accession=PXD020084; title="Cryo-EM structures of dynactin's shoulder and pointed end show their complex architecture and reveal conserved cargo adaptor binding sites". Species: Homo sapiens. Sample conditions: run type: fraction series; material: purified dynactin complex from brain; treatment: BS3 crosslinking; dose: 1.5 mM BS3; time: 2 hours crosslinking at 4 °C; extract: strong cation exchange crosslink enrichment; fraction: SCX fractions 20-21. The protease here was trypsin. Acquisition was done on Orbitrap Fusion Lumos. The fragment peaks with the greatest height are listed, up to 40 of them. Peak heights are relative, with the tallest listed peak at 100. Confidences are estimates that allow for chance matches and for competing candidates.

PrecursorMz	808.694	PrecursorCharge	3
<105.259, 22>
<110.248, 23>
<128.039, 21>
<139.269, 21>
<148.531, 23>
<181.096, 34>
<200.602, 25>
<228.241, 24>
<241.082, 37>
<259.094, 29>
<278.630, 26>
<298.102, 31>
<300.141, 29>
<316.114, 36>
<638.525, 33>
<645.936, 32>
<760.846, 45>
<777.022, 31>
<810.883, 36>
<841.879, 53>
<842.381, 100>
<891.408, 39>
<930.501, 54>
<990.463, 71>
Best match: EGEEPTVYSDEEEPKDESARK (high)
Mods: none | Chemical formula: C100H154N26O44 | Calculated mass: 2423.0612 Da | Share of listed intensity explained: 44% | Protein match: Membrane-associated progesterone receptor component 1 (PGRMC1, O00264) | Protein's organism: Homo sapiens | Precursor neutral mass: 2423.060 Da | Order not shown by the fragments: E1-E3, P5-T6, Y8-E13, P14-K21
Fragment assignments: 930.50 = y8; 841.88 = y14(2+); 891.41 = y15(2+); 990.46 = y17(2+); 316.11 = b3; 298.10 = b3-H2O; 842.38 = y14(2+) isotope